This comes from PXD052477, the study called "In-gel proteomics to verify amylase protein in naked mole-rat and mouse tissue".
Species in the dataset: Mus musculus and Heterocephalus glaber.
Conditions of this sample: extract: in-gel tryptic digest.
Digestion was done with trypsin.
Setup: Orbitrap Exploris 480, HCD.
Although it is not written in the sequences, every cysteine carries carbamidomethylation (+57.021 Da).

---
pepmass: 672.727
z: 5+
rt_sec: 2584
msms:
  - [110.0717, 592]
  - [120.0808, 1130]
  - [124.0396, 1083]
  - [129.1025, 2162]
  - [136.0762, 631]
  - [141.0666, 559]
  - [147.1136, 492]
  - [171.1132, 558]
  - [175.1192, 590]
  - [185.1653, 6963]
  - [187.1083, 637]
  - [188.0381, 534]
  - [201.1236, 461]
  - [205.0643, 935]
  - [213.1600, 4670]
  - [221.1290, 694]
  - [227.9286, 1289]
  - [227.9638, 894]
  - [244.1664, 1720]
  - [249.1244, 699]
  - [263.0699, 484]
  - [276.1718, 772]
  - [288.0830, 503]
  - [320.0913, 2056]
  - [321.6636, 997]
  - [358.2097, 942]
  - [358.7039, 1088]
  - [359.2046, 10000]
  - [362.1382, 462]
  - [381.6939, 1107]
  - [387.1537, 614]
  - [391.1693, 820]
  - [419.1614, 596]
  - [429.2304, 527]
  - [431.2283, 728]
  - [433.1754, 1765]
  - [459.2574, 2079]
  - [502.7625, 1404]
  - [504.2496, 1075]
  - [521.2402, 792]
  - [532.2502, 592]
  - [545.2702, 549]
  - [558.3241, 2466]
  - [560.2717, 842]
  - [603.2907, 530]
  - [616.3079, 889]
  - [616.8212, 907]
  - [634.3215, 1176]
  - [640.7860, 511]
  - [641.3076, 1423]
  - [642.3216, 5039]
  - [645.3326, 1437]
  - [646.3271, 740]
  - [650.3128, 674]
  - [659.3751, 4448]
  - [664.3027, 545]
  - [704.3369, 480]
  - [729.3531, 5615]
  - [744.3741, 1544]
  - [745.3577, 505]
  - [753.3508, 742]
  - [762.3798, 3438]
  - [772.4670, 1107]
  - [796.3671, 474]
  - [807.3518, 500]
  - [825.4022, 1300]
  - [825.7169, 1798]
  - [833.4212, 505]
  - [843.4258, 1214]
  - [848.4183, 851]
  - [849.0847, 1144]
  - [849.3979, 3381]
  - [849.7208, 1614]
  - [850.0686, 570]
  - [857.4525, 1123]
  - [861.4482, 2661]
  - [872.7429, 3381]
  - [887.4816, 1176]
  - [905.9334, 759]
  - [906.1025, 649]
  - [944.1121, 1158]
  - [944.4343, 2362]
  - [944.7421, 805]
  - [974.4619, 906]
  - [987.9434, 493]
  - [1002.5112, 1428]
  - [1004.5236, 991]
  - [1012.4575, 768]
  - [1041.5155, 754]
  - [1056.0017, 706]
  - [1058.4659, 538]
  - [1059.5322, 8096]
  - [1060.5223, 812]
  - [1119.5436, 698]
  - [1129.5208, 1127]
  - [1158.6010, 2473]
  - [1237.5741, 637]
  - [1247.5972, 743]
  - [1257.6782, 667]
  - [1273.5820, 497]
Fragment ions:
ion	m/z
y(1) +R	175.1192
y(3) +PS	359.2046
y(5) +AD	545.2702
y(6) +P	642.3216
y(6)^2+	321.6636
y(7) +S	729.3531
y(8) +K	857.4525
y(8)^2+	429.2304
y(9) +F	1004.5236
y(9)^2+	502.7625
y(10) +D	1119.5436
y(10)^2+	560.2717
y(11)^2+ +L	616.8212
y(13)^3+ +YD	504.2496
y(15)^2+ +GK	848.4183
y(16)^2+ +D	905.9334
y(17)^2+ +H	974.4619
y(18)^2+ +Y	1056.0017
y(18)^3+	704.3369
y(19)^2+ +F	1129.5208
y(19)^3+	753.3508
y(20)^3+ +E	796.3671
y(21)^2+ +S	1237.5741
y(23)^3+ +AA	872.7429
y(25)^3+ +DV	944.1121
b(2) +IV	213.1600
b(6)	645.3326
a(2)	185.1653
internal-IG	171.1132
internal-GM[+15.9949]	205.0643
internal-M[+15.9949]D	263.0699
internal-FK	276.1718
internal-GM[+15.9949]D	320.0913
internal-M[+15.9949]DV	362.1382
internal-GM[+15.9949]DV	419.1614
internal-IGM[+15.9949]D	433.1754
immonium H	110.0717
immonium F	120.0808
immonium Y	136.0762
Best candidate: IVIGM[+15.9949]DVAASEFYHDGKYDLDFKSPADPSR
Est. probability: 99%
Calculated mass: 3358.5816 Da | Bond coverage: 21 of 29 | Organism: Heterocephalus glaber | Observed mass: 3358.599 Da | Order not shown by the fragments: I1-V2, I3-M5, G16-K17, Y18-D19, A26-D27, P28-S29
Further peaks fit a co-eluting peptide: FTGSAGIQVVGDDLTVTNPK (3+), giving y(1) 147.1136, y(2) 244.1664, b(2) 249.1244, y(3) 358.2097, y(4) 459.2574, b(6) 521.2402, y(5) 558.3241, b(7) 634.3215, y(6) 659.3751, b(8) 762.3798, b(9) 861.4482, y(8) 887.4816, y(9) 1002.5112, y(10) 1059.5322, y(11) 1158.6010, b(13) 1247.5972, y(12) 1257.6782